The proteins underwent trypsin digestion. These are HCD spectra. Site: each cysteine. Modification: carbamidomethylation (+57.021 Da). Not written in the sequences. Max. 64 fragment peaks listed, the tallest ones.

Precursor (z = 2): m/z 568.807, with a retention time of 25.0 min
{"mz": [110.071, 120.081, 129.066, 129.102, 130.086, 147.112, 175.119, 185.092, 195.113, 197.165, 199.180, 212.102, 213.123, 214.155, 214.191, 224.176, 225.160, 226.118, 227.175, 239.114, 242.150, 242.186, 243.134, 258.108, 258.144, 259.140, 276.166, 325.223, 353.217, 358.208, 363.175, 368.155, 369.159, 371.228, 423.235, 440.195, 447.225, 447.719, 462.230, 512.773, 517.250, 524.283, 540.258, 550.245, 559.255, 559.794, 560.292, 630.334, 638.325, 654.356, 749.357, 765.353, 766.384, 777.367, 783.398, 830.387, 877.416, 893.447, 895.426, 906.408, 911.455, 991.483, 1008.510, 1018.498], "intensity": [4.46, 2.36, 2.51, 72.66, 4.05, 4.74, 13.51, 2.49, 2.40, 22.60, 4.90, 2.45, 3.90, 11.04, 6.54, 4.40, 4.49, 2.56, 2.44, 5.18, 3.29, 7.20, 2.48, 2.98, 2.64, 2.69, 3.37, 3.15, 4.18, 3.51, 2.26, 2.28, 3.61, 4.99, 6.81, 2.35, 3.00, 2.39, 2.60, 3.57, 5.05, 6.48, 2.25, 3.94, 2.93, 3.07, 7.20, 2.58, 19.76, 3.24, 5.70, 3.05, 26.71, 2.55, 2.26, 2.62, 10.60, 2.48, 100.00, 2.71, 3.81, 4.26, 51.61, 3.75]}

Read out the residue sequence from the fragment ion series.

For the precursor at m/z 568.807 in charge state 2+, the neutral mass is 1135.599 Da.

With water plus a proton (19.018) as the starting point, the y ladder from the C-terminus reads:
y1 175.119: +156.101 = R
y2 276.166: +101.047 = T
y3 423.235: +147.069 = F
y4 524.283: +101.048 = T
y5 638.325: +114.042 = N
y6 766.384: +128.059 = Q
y7 895.426: +129.042 = a mass that would fit E
y8 1008.510: +113.084 = L/I
Between the last y ion and the whole peptide (MH+): 128.10 = K

b fragments, read from the N-terminus, starting with one proton (1.007):
b2 242.186: +241.179 = tentatively K + L/I, order unknown
b3 371.228: +129.042 = a mass that would fit E

Partial sequence: KL[gap 129.042]QNTFTR. L = Leu or Ile.

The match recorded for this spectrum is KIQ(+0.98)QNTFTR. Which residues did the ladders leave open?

Gap 129.042 -> Q(+0.98) (129.043)
The peptide's calculated mass is 1135.599 Da.

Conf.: confident, 99%
Peak identities: imm(F) at 120.081; y1 at 175.119; a2 at 214.191; b2-H2O at 224.176; b2-NH3 at 225.160; b2 at 242.186; int IQ(+0.98) at 243.134; int Q(+0.98)Q at 258.108; y2-NH3 at 259.140; y2 at 276.166; b3-H2O at 353.217; b3 at 371.228; y3 at 423.235; y4 at 524.283; precursor-NH3 2+ at 560.292; y5 at 638.325; y6-NH3 at 749.357; y6 at 766.384; y7-H2O at 877.416; y7 at 895.426; y8-NH3 at 991.483; y8 at 1008.510